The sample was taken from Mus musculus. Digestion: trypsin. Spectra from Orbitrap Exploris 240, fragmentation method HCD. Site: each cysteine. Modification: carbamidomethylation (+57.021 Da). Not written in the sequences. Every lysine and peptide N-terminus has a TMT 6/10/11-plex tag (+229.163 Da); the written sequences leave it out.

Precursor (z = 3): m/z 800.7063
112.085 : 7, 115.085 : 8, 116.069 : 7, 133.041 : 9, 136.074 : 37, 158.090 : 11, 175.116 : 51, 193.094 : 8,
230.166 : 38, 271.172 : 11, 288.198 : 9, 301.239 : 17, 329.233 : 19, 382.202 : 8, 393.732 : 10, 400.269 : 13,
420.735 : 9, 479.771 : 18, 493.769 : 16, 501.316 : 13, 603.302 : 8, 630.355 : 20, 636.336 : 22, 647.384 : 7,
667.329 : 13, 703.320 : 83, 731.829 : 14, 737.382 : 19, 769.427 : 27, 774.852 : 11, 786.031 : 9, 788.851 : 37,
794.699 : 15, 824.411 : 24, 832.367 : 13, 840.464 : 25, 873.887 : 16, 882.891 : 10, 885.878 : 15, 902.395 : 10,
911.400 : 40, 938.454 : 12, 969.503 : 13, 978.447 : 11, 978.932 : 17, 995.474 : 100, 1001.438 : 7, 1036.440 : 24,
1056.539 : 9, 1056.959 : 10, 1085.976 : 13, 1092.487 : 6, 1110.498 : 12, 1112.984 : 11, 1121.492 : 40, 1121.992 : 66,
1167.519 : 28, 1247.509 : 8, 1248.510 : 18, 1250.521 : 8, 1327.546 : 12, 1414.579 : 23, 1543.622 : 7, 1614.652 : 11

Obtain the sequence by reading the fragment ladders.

Precursor neutral mass is 2399.097 Da (m/z 800.7063, charge state 3+).

y series, read from the C-terminus, starting from water plus a proton (19.018):
y1 175.116: +156.098 = R
y2 288.198: +113.082 = L/I
y? 636.336: +348.138 = an unresolved gap
y? 737.382: +101.046 = T
y? 824.411: +87.029 = S
y? 938.454: +114.043 = N
y? 995.474: +57.020 = G
y? 1110.498: +115.024 = a gap consistent with D
y? 1167.519: +57.021 = G
y? 1327.546: +160.027 = C(+57.02)
y? 1414.579: +87.033 = S
y? 1543.622: +129.043 = E
y? 1614.652: +71.030 = A
Mass difference, last y ion to MH+: 785.45 = an unresolved gap

b ladder from the N-terminus, baseline proton = 1.007:
b1 329.233: +328.226 = V with the terminal +229.16
b2 400.269: +71.036 = A
b3 501.316: +101.047 = T
b4 630.355: +129.039 = E

Between the cleavages of b 630.355 and y 1614.652, by the precursor mass: 156.10 = R

That gives VATERAESCG<gap 115.024>GNST<gap 348.138>LR; these steps do not settle the rest. L = Leu or Ile.

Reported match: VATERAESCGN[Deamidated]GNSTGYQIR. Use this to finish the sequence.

Gap 115.024 -> N[Deamidated] (115.027)
Gap 348.138 -> GYQ (348.143)
The whole peptide comes to 2399.134 Da, against 2399.097 measured.

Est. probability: 99%
Assigned peaks: 112.085 = imm R-NH3 | 133.041 = imm C(cam) | 136.074 = imm Y | 158.090 = y1-NH3 | 175.116 = y1 | 230.166 = whole tag | 271.172 = y2-NH3 | 288.198 = y2 | 301.239 = a1 | 329.233 = b1 | 393.732 = b5^2 | 400.269 = b2 | 420.735 = b6-NH3^2 | 493.769 = b7^2 | 501.316 = b3 | 630.355 = b4 | 636.336 = y5 | 703.320 = b11^2 | 731.829 = b12^2 | 737.382 = y6 | 769.427 = b5-NH3 | 788.851 = b13^2 | 794.699 = prec-H2O^3 | 824.411 = y7 | 832.367 = b14^2 | 840.464 = b6-NH3 | 873.887 = b15-H2O^2 | 882.891 = b15^2 | 885.878 = y16^2 | 902.395 = b16-H2O^2 | 911.400 = b16^2 | 938.454 = y8 | 969.503 = b7-NH3 | 978.447 = y9-NH3 | 995.474 = y9 | 1036.440 = y19^2 | 1056.539 = b8-NH3 | 1056.959 = b18^2 | 1092.487 = y10-H2O | 1110.498 = y10 | 1167.519 = y11 | 1327.546 = y12 | 1414.579 = y13 | 1543.622 = y14 | 1614.652 = y15